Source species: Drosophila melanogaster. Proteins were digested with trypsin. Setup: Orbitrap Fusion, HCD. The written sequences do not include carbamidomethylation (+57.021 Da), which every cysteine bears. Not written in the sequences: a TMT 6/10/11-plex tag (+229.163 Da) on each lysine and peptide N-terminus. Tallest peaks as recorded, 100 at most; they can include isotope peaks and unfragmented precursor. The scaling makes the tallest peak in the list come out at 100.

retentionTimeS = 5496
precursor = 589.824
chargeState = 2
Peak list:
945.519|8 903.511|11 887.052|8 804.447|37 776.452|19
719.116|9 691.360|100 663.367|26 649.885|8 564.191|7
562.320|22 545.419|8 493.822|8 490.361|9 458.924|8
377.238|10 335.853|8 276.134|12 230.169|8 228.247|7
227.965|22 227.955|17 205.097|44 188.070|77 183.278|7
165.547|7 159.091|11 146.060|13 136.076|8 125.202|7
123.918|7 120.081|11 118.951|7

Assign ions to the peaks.
205.097 is y1, 276.134 is y2, 377.238 is b1, 562.320 is b3, 691.360 is b4, 804.447 is b5, 903.511 is b6, 663.367 is a4, 776.452 is a5, 120.081 is immonium F, 159.091 is immonium W, 230.169 is whole tag

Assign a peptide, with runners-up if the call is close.
* FGQELVAW - 99%

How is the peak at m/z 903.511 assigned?
Assignment for m/z 903.511: b6, i.e. the first 6 residues (FGQELV), charge 1+.

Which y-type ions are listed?
y1 and y2.